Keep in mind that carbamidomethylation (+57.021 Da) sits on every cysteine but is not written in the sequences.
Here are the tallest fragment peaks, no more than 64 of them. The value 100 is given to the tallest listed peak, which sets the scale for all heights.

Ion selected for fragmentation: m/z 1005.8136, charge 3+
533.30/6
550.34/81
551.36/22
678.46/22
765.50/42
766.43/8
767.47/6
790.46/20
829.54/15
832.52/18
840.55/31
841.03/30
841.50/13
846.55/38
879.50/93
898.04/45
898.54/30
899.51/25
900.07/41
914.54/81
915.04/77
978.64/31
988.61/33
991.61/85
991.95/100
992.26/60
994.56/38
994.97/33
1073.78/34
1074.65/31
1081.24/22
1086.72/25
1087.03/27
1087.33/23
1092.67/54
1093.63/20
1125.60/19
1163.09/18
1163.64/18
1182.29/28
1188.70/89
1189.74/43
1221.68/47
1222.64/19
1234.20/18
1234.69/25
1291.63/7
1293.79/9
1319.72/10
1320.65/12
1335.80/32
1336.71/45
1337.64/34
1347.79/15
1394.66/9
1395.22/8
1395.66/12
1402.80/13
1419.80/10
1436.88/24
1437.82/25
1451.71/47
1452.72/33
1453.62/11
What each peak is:
m/z 533.30: y4-NH3
m/z 550.34: y4
m/z 551.36: y4 isotope
m/z 678.46: y5
m/z 765.50: y6
m/z 766.43: y6 isotope
m/z 790.46: y13++
m/z 829.54: b7-NH3
m/z 840.55: b15++
m/z 846.55: b7
m/z 879.50: y7
m/z 898.04: b16++
m/z 914.54: y15++
m/z 978.64: y8
m/z 1073.78: b10
m/z 1092.67: y9
m/z 1093.63: y9 isotope
m/z 1163.64: y20++
m/z 1188.70: b11
m/z 1189.74: b11 isotope
m/z 1221.68: y10
m/z 1222.64: y10 isotope
m/z 1319.72: y11-NH3
m/z 1335.80: b12
m/z 1336.71: y11
m/z 1337.64: y11 isotope
m/z 1419.80: b13-NH3
m/z 1436.88: b13
m/z 1437.82: b13 isotope
m/z 1451.71: y12
m/z 1452.72: y12 isotope
Peptide candidates:
- (carb)-AVYEALRGGLDFTKDDENVNSQPFMR - likely, 70%
- something unlisted - unlikely, 30%
Precursor neutral mass: 3014.419 Da

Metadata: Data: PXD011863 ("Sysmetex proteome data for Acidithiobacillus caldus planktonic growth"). Derived from Acidithiobacillus caldus. Sample conditions: material: planktonic cells. Cleavage enzyme: trypsin. Instrument of acquisition: LTQ Orbitrap Elite. Fragments were measured at unit resolution, so match them within 0.5 m/z.